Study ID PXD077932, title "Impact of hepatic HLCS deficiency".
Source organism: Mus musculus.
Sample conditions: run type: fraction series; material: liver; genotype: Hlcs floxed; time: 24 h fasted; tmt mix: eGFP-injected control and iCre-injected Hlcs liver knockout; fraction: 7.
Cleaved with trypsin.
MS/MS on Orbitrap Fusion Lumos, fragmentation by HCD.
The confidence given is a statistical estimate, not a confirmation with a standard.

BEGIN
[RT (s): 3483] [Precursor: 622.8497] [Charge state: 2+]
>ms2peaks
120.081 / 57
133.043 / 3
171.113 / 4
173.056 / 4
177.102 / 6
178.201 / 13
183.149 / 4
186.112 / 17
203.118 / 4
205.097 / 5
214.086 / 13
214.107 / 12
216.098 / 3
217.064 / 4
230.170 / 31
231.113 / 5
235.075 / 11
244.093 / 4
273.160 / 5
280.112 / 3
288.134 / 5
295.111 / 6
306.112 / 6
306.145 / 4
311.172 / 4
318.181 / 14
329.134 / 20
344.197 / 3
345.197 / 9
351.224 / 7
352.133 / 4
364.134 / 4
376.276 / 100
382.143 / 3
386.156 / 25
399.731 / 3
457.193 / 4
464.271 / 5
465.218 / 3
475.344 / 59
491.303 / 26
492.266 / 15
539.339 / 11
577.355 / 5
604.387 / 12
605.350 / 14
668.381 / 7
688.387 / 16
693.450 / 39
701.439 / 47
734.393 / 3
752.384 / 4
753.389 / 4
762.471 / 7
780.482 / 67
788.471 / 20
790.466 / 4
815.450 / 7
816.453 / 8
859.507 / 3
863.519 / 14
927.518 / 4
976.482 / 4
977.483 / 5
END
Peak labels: 376.276 y1, 475.344 y2, 693.450 y4, 780.482 y5, 927.518 y6, 171.113 b2, 318.181 b3, 465.218 b4, 762.471 y5-H2O, 863.519 y6-CH4SO, 177.102 internal GF-CO, 205.097 internal GF, 217.064 internal M(+15.99)S-H2O, 235.075 internal M(+15.99)S, 288.134 internal SAF-H2O, 295.111 internal FM(+15.99), 306.112 internal M(+15.99)SA, 306.145 internal SAF, 352.133 internal GFM(+15.99), 364.134 internal FM(+15.99)S-H2O, 382.143 internal FM(+15.99)S, 120.081 imm F, 230.170 cleaved tag
Leading candidate: LGFM(+15.99)SAFVK(+229.16)
Reliability: very strong
Elemental formula: C56[13C]4H94N11[15N]O14S
Calculated mass: 1243.6838 Da
Precursor mass error: +0.9 ppm
Share of listed intensity explained: 54%
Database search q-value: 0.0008
Protein match: Dihydrolipoyllysine-residue succinyltransferase component of 2-oxoglutarate dehydrogenase complex, mitochondrial (Dlst, Q9D2G2)
Protein's organism: Mus musculus
Observed mass: 1243.685 Da
Order taken from the database: L1-G2, A6-F7